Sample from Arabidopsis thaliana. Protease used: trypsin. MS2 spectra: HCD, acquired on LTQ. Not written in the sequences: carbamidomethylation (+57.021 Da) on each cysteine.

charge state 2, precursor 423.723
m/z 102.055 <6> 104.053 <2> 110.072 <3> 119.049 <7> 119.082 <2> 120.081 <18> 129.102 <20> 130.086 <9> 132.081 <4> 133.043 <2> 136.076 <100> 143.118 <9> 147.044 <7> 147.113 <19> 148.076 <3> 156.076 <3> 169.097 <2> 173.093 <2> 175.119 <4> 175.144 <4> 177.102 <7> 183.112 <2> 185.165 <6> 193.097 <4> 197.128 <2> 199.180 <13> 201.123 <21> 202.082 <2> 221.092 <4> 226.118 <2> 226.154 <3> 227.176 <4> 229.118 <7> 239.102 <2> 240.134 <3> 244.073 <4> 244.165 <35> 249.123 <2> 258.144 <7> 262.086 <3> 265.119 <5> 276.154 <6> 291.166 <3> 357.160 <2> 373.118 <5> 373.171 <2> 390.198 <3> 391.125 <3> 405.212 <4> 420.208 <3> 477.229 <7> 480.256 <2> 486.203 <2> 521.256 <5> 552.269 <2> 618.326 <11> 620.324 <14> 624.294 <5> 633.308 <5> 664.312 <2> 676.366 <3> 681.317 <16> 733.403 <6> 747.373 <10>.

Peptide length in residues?
7 amino acid residues.

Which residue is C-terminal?
K, lysine.

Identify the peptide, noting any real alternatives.
  VECTIPK (fairly confident)

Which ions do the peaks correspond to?
102.055: immonium E; 129.102: y1-H2O; 130.086: y1-NH3; 133.043: immonium C(cam); 147.113: y1; 201.123: a2; 226.154: y2-H2O; 229.118: b2; 244.165: y2; 373.118: internal-ECT-H2O; 391.125: internal-ECT; 618.326: y5; 747.373: y6
Probable co-eluting peptide: YGFSNEK, 2+, precursor 422.70. Ions: 221.092: b2; 276.154: y2; 390.198: y3; 477.229: y4; 624.294: y5; 681.317: y6